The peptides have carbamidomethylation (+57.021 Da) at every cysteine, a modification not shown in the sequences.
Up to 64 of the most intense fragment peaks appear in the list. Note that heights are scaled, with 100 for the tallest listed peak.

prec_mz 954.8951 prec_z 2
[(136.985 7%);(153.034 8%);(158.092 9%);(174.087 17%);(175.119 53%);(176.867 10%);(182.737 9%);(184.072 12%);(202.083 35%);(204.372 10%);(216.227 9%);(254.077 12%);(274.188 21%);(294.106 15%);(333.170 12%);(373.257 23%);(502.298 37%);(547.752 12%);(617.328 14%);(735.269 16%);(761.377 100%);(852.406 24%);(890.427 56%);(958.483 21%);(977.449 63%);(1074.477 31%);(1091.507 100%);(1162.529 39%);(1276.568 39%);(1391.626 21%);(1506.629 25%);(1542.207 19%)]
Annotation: 175.119 -> y1 | 274.188 -> y2 | 373.257 -> y3 | 502.298 -> y4 | 617.328 -> y5 | 761.377 -> y7 | 890.427 -> y8 | 977.449 -> y9 | 1091.507 -> y10 | 1162.529 -> y11 | 1276.568 -> y12 | 1391.626 -> y13 | 202.083 -> b2 | 158.092 -> y1-NH3 | 1074.477 -> y10-NH3 | 184.072 -> b2-H2O | 174.087 -> a2
Candidate: NSDSNDNANSEGSDEVVR
Confidence: almost certain, 99%
Modified residues: none
Mass error: +1.4 ppm
Explained intensity: 76%
Bond coverage: 13 of 17
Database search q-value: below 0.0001
Measured neutral mass: 1907.776 Da

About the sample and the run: Digestion: trypsin. Fragment ions were generated by HCD.